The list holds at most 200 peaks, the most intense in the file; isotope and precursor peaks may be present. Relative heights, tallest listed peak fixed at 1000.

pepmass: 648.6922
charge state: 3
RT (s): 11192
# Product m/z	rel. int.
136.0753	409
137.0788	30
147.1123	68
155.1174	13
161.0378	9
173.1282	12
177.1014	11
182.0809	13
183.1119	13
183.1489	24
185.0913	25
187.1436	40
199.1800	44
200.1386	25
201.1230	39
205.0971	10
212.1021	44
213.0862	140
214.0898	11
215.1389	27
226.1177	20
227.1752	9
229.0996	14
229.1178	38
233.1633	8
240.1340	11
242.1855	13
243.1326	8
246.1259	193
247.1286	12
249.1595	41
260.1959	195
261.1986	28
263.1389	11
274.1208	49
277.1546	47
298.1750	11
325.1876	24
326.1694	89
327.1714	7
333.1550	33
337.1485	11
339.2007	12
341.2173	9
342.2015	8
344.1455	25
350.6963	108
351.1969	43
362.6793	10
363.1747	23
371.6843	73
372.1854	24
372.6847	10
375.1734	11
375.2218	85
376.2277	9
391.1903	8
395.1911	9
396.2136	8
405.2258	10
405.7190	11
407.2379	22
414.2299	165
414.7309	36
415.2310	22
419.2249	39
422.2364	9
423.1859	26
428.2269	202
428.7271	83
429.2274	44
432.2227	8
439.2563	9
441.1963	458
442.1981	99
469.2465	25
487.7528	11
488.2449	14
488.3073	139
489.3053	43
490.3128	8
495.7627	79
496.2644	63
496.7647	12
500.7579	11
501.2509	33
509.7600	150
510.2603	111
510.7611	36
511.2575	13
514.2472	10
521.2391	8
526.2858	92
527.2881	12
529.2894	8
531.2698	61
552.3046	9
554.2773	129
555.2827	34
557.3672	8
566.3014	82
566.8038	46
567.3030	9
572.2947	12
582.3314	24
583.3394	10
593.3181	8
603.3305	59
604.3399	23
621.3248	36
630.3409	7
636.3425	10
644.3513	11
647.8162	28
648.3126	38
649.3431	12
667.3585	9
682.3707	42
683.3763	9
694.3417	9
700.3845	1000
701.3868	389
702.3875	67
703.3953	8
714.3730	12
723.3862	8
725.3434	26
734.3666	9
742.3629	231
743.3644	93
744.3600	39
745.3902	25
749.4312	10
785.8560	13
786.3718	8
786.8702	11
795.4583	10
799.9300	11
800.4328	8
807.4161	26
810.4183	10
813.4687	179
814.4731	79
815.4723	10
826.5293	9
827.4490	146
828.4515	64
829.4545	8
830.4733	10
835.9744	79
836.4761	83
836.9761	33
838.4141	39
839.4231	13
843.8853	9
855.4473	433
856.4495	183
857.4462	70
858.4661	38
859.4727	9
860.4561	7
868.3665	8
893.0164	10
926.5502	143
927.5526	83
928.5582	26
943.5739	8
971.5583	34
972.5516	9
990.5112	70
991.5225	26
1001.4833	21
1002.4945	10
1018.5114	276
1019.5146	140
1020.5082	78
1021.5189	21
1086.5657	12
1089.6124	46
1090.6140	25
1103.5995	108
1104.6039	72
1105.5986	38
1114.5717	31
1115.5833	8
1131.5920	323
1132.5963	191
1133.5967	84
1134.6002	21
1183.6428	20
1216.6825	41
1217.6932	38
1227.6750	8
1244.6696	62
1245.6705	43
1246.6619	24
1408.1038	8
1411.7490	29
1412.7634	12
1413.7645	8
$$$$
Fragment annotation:
y1 +K: 147.11
y2 +L: 260.20
y3 +D: 375.22
y4 +I: 488.31
y5 +D: 603.33
y6 +P: 700.38
y6(2+): 350.70
y7 +I: 813.47
y7(2+): 407.24
y8 +L: 926.55
y9 +Y: 1089.61
y14(2+): 835.97
b2 +C[Carbamidomethyl]L: 274.12
b4 +TR: 531.27
b6 +PN: 742.36
b6(2+): 371.68
b7 +I: 855.45
b7(2+): 428.23
b8 +Y: 1018.51
b8(2+): 509.76
b9 +L: 1131.59
b9(2+): 566.30
b10 +I: 1244.67
y2-18: 242.19
y6-18: 682.37
y7-18: 795.46
b4-17: 514.25
b6-17: 725.34
b6-18(2+): 362.68
b6-17(2+): 363.17
b7-17: 838.41
b7-18(2+): 419.22
b8-17: 1001.48
b8-18(2+): 500.76
b8-17(2+): 501.25
b9-17: 1114.57
a2: 246.13
a6: 714.37
a7: 827.45
a8: 990.51
a9: 1103.60
a10: 1216.68
int(PD-28): 185.09
int(LT-28): 187.14
int(LI-28): 199.18
int(DI-28): 201.12
int(PN): 212.10
int(PD): 213.09
int(LT): 215.14
int(LI): 227.18
int(DI): 229.12
int(IY-28): 249.16
int(IY): 277.15
int(PNI): 325.19
int(IPD): 326.17
int(IDL): 342.20
int(DID): 344.15
int(LIPD): 439.26
int(PDID): 441.20
int(TRPN): 469.25
int(PNIY): 488.24
int(PDIDL): 554.28
immonium Y: 136.08
immonium Y+i: 137.08
int(PD)+i: 214.09
a2+i: 247.13
y2+i: 261.20
int(IPD)+i: 327.17
y6(2+)+i: 351.20
b6(2+)+i: 372.19
b6(2+)+2i: 372.68
y3+i: 376.23
b7(2+)+i: 428.73
b7(2+)+2i: 429.23
int(PDID)+i: 442.20
b8(2+)+i: 510.26
b8(2+)+2i: 510.76
int(PDIDL)+i: 555.28
b9(2+)+i: 566.80
b9(2+)+2i: 567.30
y6-18+i: 683.38
y6+i: 701.39
y6+2i: 702.39
y6+3i: 703.40
b6+i: 743.36
y7+i: 814.47
y7+2i: 815.47
a7+i: 828.45
a7+2i: 829.45
y14(2+)+i: 836.48
y14(2+)+2i: 836.98
b7-17+i: 839.42
b7+i: 856.45
b7+2i: 857.45
y8+i: 927.55
y8+2i: 928.56
a8+i: 991.52
b8-17+i: 1002.49
b8+i: 1019.51
y9+i: 1090.61
a9+i: 1104.60
a9+2i: 1105.60
b9-17+i: 1115.58
b9+i: 1132.60
b9+2i: 1133.60
b9+3i: 1134.60
a10+i: 1217.69
b10+i: 1245.67
Leading candidate: C[Carbamidomethyl]LTRPNIYLIPDIDLK (0.99)
Calculated mass: 1943.0550 Da; Share of listed intensity explained: 84%; Species: Homo sapiens; Measured neutral mass: 1943.055 Da; Residues the ladder does not order: C1-L2, T3-R4, P5-N6

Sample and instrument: The sample was obtained from Homo sapiens. Sample details: strain: K562; treatment: none (nuclear proteome); extract: nuclear extract, FASP digest; method: label-free, UPS2 spike-in. Fragmented by HCD.